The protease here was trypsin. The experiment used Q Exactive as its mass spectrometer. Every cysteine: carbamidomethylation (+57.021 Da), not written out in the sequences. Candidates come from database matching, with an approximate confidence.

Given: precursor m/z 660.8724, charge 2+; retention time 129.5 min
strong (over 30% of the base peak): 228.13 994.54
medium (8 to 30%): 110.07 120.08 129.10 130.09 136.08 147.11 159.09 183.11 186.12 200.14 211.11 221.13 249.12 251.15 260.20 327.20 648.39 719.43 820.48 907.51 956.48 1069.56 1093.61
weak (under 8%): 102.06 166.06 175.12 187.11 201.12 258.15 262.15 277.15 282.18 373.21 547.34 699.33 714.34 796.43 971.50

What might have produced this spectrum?
1. LNVSSTATSTVLK	confident

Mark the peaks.
  129.10 y(1)-H2O
  130.09 y(1)-NH3
  147.11 y(1)
  183.11 int. TV-H2O
  187.11 int. VS
  200.14 a(2)
  201.12 int. TV
  211.11 b(2)-NH3
  228.13 b(2)
  260.20 y(2)
  327.20 b(3)
  547.34 y(5)
  648.39 y(6)
  719.43 y(7)
  820.48 y(8)
  907.51 y(9)
  994.54 y(10)
  1093.61 y(11)